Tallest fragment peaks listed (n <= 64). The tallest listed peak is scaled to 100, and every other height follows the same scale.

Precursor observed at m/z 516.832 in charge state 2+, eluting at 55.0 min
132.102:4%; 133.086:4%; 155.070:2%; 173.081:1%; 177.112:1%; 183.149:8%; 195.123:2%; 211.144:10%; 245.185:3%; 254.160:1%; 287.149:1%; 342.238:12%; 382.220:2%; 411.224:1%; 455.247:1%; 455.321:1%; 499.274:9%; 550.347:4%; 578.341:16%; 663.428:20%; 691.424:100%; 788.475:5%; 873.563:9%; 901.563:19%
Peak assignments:
- 132.102: y1 +L
- 245.185: y2 +L
- 342.238: y3 +P
- 455.321: y4 +L
- 254.160: b2 +RP
- 382.220: b3 +Q
- 578.341: b5 +PV
- 691.424: b6 +L
- 788.475: b7 +P
- 901.563: b8 +L
- 550.347: a5
- 663.428: a6
- 873.563: a8
- 183.149: internal-LP-CO
- 211.144: internal-LP
Rank 1: RPQPVLPLL (confident)
Modified residues: none
Elemental formula: C49H85N13O11
Share of listed intensity explained: 91%
Protein match: Long-chain-fatty-acid--CoA ligase 5 (ACSL5, Q9ULC5)
Protein positions: 34-42
Protein's organism: Homo sapiens
Order taken from the database: R1-P2, P4-V5

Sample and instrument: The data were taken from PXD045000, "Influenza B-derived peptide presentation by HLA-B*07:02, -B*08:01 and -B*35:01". The sample was obtained from Homo sapiens. Sample conditions: strain: C1R.B*07:02; material: B-lymphoblastoid cells; genotype: transfected with HLA-B*07:02; treatment: uninfected; extract: HLA class I peptides immunopurified with W6/32 antibody; fraction: pool 2. Which protease was used? None; the peptides were measured undigested. These spectra were measured on Q Exactive.